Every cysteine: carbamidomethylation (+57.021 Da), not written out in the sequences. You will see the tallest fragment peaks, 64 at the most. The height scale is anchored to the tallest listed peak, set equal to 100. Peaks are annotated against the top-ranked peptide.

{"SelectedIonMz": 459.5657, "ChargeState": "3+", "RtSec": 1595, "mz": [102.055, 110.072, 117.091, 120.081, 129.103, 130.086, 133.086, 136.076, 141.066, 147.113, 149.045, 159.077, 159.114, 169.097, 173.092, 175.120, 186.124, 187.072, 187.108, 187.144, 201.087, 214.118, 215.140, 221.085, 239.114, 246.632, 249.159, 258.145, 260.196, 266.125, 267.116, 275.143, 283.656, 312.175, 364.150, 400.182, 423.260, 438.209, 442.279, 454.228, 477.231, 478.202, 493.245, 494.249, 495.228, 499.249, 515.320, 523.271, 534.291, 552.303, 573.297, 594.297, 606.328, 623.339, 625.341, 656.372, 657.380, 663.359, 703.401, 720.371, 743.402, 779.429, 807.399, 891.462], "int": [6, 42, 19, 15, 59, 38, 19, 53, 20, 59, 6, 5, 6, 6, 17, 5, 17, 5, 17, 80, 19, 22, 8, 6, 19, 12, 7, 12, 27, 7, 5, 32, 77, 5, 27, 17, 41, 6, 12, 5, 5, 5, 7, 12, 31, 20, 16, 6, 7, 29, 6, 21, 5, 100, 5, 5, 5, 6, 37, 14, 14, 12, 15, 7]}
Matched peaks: y1-18 at 129.103, y1-17 at 130.086, y1 at 147.113, a2 at 159.077, b2 at 187.072, a3 at 258.145, b4 at 400.182, y4 at 493.245, b5 at 499.249, y5 at 606.328, y7-64 at 656.372, y6 at 663.359, y7 at 720.371, y8-64 at 743.402, y8 at 807.399
Proposed peptides: {"ADVNVASGGLM[+15.9949]AQK": 0.99}
Modified residues: oxidation on M11
Molecular formula: C56H97N17O21S
Calculated monoisotopic mass: 1375.6766 Da
Intensity explained: 22%
Observed mass: 1375.675 Da
Stretches of unproven order: A1-D2, V3-N4, M11-Q13

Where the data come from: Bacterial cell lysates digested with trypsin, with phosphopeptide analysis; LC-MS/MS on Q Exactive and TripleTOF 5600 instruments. Recorded for this sample: organism: Helicobacter pylori. The proteins had been digested by trypsin.